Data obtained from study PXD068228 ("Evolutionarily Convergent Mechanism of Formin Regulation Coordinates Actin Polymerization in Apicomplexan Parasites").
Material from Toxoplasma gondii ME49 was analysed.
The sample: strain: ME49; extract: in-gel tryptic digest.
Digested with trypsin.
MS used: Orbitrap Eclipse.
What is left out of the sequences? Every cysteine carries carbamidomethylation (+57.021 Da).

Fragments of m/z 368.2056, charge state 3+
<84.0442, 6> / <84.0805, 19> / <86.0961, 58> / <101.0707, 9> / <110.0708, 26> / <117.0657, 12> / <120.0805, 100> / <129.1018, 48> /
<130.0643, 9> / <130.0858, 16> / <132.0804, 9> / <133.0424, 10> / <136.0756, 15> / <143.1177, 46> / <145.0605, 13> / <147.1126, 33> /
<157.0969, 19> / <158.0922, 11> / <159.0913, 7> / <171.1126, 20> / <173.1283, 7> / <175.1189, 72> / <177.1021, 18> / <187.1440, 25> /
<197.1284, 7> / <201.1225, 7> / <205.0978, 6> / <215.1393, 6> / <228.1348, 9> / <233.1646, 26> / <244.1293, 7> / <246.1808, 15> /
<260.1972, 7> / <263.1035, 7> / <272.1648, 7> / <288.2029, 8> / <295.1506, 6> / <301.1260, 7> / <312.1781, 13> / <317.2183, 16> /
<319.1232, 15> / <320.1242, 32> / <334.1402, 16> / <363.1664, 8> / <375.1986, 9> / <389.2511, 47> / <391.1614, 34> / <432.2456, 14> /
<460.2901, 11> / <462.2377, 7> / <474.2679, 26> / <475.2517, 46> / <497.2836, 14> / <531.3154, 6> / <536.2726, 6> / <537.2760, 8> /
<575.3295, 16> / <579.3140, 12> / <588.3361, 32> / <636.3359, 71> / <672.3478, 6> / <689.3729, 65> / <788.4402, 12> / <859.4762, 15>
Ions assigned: 175.12 -> y1+; 312.18 -> y2+; 689.37 -> y5+; 788.44 -> y6+; 859.48 -> y7+; 145.06 -> b2+; 244.13 -> b3+; 158.09 -> y1-NH3+; 295.15 -> y2-NH3+; 672.35 -> y5-NH3+; 117.07 -> a2+; 228.13 -> int(GVA); 86.10 -> immonium L/I; 110.07 -> immonium H; 136.08 -> immonium Y
Suggested sequence: SGVAVTIYHR, 99%
Elemental formula: C49H79N15O14
Calculated monoisotopic mass: 1101.5931 Da
Bonds covered: 6 of 9
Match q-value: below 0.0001
Order taken from the database: S1-G2, T6-Y8